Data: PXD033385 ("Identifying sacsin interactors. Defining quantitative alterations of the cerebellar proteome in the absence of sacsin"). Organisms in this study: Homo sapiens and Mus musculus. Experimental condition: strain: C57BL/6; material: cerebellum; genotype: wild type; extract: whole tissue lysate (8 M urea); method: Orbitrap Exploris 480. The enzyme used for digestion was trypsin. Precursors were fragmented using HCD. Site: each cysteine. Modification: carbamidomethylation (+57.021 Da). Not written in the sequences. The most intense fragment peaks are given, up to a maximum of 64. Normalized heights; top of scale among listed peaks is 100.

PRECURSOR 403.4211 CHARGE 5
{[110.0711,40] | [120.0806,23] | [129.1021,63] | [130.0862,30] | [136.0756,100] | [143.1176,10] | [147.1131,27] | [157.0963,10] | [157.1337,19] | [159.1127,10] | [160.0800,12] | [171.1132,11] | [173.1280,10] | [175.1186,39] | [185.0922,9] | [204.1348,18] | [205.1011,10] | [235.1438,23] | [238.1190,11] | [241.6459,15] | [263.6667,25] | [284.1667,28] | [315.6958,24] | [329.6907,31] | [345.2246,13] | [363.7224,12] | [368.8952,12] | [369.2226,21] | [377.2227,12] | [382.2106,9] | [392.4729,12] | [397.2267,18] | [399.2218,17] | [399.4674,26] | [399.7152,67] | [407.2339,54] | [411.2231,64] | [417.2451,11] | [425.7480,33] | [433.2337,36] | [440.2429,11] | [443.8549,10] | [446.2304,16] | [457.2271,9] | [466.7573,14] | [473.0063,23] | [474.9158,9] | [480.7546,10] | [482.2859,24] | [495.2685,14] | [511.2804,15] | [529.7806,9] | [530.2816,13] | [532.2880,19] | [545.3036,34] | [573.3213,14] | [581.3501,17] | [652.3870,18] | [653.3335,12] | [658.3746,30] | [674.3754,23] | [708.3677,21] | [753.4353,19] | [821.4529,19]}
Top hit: PIRPGHYPASSPTAVHAVR
Probability: 99%
Lower-ranked matches: none close
Elemental formula: C90H141N29O24 | Precursor mass error: -0.6 ppm | Intensity explained: 40% | Bonds covered: 10 of 18 | Observed mass: 2012.069 Da
Ions assigned:
{[110.0711,40] (imm(H)) | [120.0806,23] (n/a) | [129.1021,63] (n/a) | [130.0862,30] (n/a) | [136.0756,100] (imm(Y)) | [143.1176,10] (int(AV-CO)) | [147.1131,27] (n/a) | [157.0963,10] (int(SP-CO)) | [157.1337,19] (n/a) | [159.1127,10] (n/a) | [160.0800,12] (n/a) | [171.1132,11] (int(AV)) | [173.1280,10] (n/a) | [175.1186,39] (y1) | [185.0922,9] (int(SP)) | [204.1348,18] (n/a) | [205.1011,10] (n/a) | [235.1438,23] (n/a) | [238.1190,11] (n/a) | [241.6459,15] (y4^2) | [263.6667,25] (n/a) | [284.1667,28] (y8^3) | [315.6958,24] (n/a) | [329.6907,31] (b6^2) | [345.2246,13] (y3) | [363.7224,12] (n/a) | [368.8952,12] (n/a) | [369.2226,21] (n/a) | [377.2227,12] (y7^2) | [382.2106,9] (n/a) | [392.4729,12] (n/a) | [397.2267,18] (n/a) | [399.2218,17] (n/a) | [399.4674,26] (n/a) | [399.7152,67] (n/a) | [407.2339,54] (n/a) | [411.2231,64] (b7^2) | [417.2451,11] (n/a) | [425.7480,33] (y8^2) | [433.2337,36] (n/a) | [440.2429,11] (n/a) | [443.8549,10] (n/a) | [446.2304,16] (n/a) | [457.2271,9] (n/a) | [466.7573,14] (n/a) | [473.0063,23] (n/a) | [474.9158,9] (n/a) | [480.7546,10] (n/a) | [482.2859,24] (y4) | [495.2685,14] (b9^2) | [511.2804,15] (n/a) | [529.7806,9] (b10-H2O^2) | [530.2816,13] (n/a) | [532.2880,19] (n/a) | [545.3036,34] (n/a) | [573.3213,14] (n/a) | [581.3501,17] (y5) | [652.3870,18] (y6) | [653.3335,12] (n/a) | [658.3746,30] (b6) | [674.3754,23] (n/a) | [708.3677,21] (n/a) | [753.4353,19] (y7) | [821.4529,19] (b7)}